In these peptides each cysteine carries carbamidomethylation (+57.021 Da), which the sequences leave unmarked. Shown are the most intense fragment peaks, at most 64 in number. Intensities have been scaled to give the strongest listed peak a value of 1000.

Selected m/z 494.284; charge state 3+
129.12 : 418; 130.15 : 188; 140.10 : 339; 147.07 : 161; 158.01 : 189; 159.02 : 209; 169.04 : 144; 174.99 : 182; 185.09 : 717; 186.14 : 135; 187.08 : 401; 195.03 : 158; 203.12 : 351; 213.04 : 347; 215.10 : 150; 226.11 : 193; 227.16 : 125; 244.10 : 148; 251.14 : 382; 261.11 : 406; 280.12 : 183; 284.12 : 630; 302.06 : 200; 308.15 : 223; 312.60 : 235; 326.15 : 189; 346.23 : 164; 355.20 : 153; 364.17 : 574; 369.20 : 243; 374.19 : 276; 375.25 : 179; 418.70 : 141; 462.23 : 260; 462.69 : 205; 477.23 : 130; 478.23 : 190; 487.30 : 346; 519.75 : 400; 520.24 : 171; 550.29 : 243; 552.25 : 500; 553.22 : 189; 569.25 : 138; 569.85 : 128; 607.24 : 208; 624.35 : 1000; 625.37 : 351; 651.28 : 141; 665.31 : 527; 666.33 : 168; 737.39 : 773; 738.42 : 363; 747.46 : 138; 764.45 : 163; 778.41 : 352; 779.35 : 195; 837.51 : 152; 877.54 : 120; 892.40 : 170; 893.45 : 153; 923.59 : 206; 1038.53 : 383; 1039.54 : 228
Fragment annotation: 129.12 = y(1)-H2O | 147.07 = y(1) | 203.12 = a(2) | 213.04 = b(2)-H2O | 244.10 = y(2)-NH3 or y(4)++ | 261.11 = y(2) | 326.15 = b(3)-H2O | 369.20 = y(6)++ | 374.19 = y(3) | 418.70 = y(7)++ | 462.23 = y(8)++ | 487.30 = y(4) | 519.75 = y(9)++ | 569.25 = y(10)++ | 624.35 = y(5) | 625.37 = y(5) isotope | 737.39 = y(6) | 738.42 = y(6) isotope | 923.59 = y(8) | 1038.53 = y(9) | 1039.54 = y(9) isotope
Candidates:
* ETLVDSVIHLINK: 0.99
Mods: none; Formula: C66H113N17O21; Monoisotopic mass: 1479.8297 Da; Share of listed intensity explained: 41%; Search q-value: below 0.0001; Protein match: ABC-1 (Tery_2512, Q111V6); Organism: Trichodesmium erythraeum; Neutral mass: 1479.830 Da; Stretches of unproven order: E1-L3

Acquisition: Organism of origin: Trichodesmium erythraeum IMS101. The proteins underwent trypsin digestion. Instrument for these spectra: Orbitrap Fusion. Fragment tolerance: 0.5 m/z.